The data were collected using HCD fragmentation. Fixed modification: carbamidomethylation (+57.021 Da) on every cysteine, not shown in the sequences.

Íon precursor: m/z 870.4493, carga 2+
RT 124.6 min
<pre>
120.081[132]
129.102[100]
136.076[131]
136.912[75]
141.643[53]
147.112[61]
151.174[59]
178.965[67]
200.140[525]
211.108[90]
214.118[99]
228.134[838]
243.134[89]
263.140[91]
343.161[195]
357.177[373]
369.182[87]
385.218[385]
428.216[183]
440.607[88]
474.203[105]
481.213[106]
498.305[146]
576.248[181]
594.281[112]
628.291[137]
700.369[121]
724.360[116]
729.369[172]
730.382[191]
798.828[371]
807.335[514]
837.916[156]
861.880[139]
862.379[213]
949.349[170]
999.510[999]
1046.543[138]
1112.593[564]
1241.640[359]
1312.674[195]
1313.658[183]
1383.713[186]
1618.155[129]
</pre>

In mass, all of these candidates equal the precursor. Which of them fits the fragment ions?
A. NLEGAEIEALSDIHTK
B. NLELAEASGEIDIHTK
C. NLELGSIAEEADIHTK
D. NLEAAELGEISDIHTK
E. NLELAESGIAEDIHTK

Option D. Matched ions (b and y): 7 for A, 7 for B, 6 for C, 13 for D and 6 for E.

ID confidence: near certain
Peaks accounted for:
147.112,y1
385.218,y3
498.305,y4
700.369,y6
999.510,y9
1112.593,y10
1241.640,y11
1312.674,y12
1383.713,y13
228.134,b2
357.177,b3
428.216,b4
628.291,b6
129.102,y1-18
211.108,b2-17
724.360,b7-17
200.140,a2
243.134,int. LE